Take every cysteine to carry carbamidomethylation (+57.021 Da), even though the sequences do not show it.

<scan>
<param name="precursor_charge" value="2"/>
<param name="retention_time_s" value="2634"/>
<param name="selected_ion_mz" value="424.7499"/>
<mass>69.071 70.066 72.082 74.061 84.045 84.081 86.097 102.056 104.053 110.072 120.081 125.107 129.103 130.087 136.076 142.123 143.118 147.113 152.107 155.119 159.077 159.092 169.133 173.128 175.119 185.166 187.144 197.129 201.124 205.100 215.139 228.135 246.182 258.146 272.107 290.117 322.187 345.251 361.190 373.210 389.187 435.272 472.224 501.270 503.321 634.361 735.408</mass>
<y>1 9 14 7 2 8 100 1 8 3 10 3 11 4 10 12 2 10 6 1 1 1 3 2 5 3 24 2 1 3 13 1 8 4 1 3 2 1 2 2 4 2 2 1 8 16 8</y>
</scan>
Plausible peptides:
  LTMSAVVK | 90%
Modifications: none | Theoretical neutral mass: 847.4837 Da | Explained intensity: 74% | Observed mass: 847.485 Da | Order not shown by the fragments: S4-A5
Matched peaks: {"72.08": "imm V", "74.06": "imm T", "84.08": "imm K-NH3", "86.10": "imm L/I", "104.05": "imm M", "129.10": "y1-H2O", "130.09": "y1-NH3", "147.11": "y1", "159.08": "internal SA", "187.14": "a2", "197.13": "b2-H2O", "215.14": "b2", "246.18": "y2", "258.15": "internal SAV", "272.11": "internal MSA-H2O", "290.12": "internal MSA", "345.25": "y3", "389.19": "internal MSAV", "503.32": "y5", "634.36": "y6", "735.41": "y7"}

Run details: Sample source (organism): Homo sapiens. Recorded for this sample: treatment: SP1 motif DNA; method: label-free. Proteins were digested with trypsin. Dissociation method: HCD.